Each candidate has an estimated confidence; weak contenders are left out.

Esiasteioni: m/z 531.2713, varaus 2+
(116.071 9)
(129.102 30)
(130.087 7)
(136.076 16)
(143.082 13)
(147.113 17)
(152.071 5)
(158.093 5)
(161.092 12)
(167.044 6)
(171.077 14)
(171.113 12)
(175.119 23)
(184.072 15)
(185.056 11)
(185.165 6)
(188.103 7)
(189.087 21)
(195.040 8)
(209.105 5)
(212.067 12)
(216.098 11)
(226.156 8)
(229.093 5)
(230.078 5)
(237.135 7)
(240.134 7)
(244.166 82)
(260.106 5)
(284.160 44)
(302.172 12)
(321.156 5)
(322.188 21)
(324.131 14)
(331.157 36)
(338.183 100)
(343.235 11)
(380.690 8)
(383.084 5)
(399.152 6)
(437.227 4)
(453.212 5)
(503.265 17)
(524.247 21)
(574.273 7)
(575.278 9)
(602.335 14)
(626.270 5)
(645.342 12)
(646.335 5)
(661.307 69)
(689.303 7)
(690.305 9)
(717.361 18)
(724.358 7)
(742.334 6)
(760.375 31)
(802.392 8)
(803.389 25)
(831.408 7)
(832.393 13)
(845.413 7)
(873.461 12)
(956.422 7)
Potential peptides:
1) STLVHADYR (0.99)
Modifications: none
Calculated mass: 1060.5302 Da
Share of listed intensity explained: 48%
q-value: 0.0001
From protein: Ecdysteroid 22-phosphate (eck, Q0PCR8)
Location: 232-240
Organism: Bombyx mori
Observed mass: 1060.528 Da
Stretches of unproven order: S1-T2
Marked peaks: 175.119 y1, 338.183 y2, 453.212 y3, 524.247 y4, 661.307 y5, 331.157 y5²⁺, 760.375 y6, 380.690 y6²⁺, 873.461 y7, 189.087 b2, 302.172 b3, 724.358 b7, 158.093 y1-NH3, 321.156 y2-NH3, 171.077 b2-H2O, 284.160 b3-H2O, 161.092 a2, 209.105 int(HA), 237.135 int(VH), 324.131 int(HAD), 136.076 immonium Y

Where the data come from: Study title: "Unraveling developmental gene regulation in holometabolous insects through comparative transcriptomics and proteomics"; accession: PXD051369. Organism(s): Bombyx mori. The sample: material: whole animal; time: egg, freshly laid (white); stage: egg. Enzyme used for proteolysis: trypsin. Spectra were recorded on Orbitrap Exploris 480 using HCD fragmentation.